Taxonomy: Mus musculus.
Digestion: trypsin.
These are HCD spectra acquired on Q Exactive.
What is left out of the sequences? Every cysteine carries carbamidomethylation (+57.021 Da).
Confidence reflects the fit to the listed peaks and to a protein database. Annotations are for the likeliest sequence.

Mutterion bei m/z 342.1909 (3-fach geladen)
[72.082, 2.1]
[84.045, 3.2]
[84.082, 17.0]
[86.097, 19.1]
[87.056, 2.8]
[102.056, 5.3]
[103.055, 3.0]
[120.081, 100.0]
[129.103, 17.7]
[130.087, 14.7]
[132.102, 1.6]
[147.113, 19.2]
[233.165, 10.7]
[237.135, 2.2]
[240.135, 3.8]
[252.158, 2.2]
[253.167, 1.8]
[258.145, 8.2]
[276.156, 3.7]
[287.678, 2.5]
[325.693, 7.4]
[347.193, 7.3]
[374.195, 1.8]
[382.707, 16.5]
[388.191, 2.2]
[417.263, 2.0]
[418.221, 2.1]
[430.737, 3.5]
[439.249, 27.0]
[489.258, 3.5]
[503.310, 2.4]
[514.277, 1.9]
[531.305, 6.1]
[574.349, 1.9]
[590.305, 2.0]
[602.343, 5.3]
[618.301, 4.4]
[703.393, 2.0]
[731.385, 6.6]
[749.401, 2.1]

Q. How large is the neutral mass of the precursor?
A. 1023.551 Da, calculated as (m/z − 1.00728) × 3.

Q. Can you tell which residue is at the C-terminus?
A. K, lysine.

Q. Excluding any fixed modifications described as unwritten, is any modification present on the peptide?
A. Negative.

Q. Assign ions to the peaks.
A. imm. E-H2O (84.045) | imm. K-NH3 (84.082) | imm. L/I (86.097) | imm. N (87.056) | imm. E (102.056) | imm. F (120.081) | y1-H2O (129.103) | y1-NH3 (130.087) | y1 (147.113) | a2 (233.165) | y2-H2O (258.145) | y2 (276.156) | y3 (347.193) | y6-NH3++ (374.195) | y6++ (382.707) | b3 (417.263) | int. RNF (418.221) | y7-NH3++ (430.737) | y7++ (439.249) | int. RNFA (489.258) | a4 (503.310) | b4-NH3 (514.277) | b4 (531.305)

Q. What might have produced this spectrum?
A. FIRNFAEK
Confidence: firm

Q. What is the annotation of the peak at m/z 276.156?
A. The peak at m/z 276.156 comes from y2, that is, the last 2 residues (EK), charge 1+.